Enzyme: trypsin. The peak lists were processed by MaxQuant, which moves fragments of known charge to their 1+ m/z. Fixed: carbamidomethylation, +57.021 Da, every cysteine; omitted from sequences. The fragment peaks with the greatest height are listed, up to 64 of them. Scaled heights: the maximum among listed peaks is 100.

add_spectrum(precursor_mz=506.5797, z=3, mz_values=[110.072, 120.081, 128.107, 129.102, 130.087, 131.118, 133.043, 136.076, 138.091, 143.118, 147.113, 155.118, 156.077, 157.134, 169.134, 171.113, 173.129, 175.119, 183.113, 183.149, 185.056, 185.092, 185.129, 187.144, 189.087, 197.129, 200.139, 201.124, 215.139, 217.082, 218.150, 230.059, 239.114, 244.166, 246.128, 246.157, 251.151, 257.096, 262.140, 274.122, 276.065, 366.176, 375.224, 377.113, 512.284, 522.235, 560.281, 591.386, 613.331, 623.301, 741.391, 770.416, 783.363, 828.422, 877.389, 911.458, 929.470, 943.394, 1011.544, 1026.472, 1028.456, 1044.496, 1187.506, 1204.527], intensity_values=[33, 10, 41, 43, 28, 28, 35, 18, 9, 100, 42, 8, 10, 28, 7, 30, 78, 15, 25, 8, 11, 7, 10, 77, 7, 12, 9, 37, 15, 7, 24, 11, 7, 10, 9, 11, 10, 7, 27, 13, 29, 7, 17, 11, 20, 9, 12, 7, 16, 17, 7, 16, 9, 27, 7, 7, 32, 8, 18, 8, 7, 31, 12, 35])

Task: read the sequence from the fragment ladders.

The precursor at m/z 506.5797, charge 3+, has a neutral mass of 1516.717 Da.

The y-ion series, read from the C-terminus, with a start of 19.018 (water plus a proton):
y1 147.113: +128.095 = K
y2 262.140: +115.027 = D
y3 375.224: +113.084 = L/I
y4 512.284: +137.060 = H
y5 613.331: +101.047 = T
y6 741.391: +128.060 = Q
y7 828.422: +87.031 = S
y8 929.470: +101.048 = T
y9 1044.496: +115.026 = D
y10 1204.527: +160.031 = C(+57.02)
MH+ - last y ion: 313.20 = an unresolved gap

Reading, N- to C-terminus: [gap 313.20]CDTSQTHLDK (unresolved stretches are given as masses). L stands for leucine or isoleucine, which have the same mass.

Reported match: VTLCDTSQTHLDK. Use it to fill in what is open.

VTL accounts for the 313.20 gap (calc. 313.200).
Calculated mass 1516.719 Da; observed 1516.717 Da.

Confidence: secure, 99%
Peak labels:
mz,ion
110.072,imm(H)
129.102,y1-H2O
130.087,y1-NH3
133.043,imm(C(cam))
147.113,y1
173.129,a2
183.113,b2-H2O
201.124,b2
262.140,y2
366.176,int(HLD)
375.224,y3
377.113,int(CDT)
512.284,y4
613.331,y5
741.391,y6
828.422,y7
911.458,y8-H2O
929.470,y8
1044.496,y9
1187.506,y10-NH3
1204.527,y10